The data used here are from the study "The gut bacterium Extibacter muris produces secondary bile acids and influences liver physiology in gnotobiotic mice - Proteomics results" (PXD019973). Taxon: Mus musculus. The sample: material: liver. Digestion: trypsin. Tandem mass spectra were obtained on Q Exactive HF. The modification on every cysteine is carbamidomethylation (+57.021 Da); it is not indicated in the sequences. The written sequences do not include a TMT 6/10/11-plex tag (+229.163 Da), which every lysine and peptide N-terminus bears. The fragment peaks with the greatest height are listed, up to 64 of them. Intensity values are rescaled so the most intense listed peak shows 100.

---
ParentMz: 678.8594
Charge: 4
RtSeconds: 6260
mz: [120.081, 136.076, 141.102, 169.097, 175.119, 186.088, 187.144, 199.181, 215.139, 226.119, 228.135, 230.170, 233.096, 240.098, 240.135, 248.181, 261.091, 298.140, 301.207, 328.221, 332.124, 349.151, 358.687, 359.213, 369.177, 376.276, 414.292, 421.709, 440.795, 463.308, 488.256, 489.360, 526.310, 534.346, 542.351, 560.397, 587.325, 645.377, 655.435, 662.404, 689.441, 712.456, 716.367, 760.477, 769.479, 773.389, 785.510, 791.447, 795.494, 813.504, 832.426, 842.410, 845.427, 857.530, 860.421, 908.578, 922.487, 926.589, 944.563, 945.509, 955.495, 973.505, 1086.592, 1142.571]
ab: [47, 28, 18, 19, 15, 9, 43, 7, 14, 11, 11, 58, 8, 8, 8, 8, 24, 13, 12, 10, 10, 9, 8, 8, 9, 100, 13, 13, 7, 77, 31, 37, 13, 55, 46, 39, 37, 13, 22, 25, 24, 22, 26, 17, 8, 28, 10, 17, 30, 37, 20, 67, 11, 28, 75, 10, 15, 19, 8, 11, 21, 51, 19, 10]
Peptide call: EEVEGSLLLGSVQGYMEQASK 0.99
Mods: only the fixed ones
Elemental formula: C112[13C]8H196N26[15N]2O40S
Organism: Mus musculus
Precursor neutral mass: 2711.408 Da
Specificity: one end was not made by the enzyme
Interpreted peaks: 376.28 is y1; 463.31 is y2; 534.35 is y3; 662.40 is y4; 791.45 is y5; 922.49 is y6; 1142.57 is y8; 359.21 is b1; 488.26 is b2; 587.33 is b3; 716.37 is b4; 773.39 is b5; 860.42 is b6; 973.51 is b7; 1086.59 is b8; 645.38 is y4-NH3; 842.41 is b6-H2O; 955.50 is b7-H2O; 832.43 is a6; 945.51 is a7; 186.09 is int QG; 228.14 is int VQ; 233.10 is int ME-CO; 261.09 is int ME; 349.15 is int QGY; 136.08 is imm(Y); 230.17 is whole tag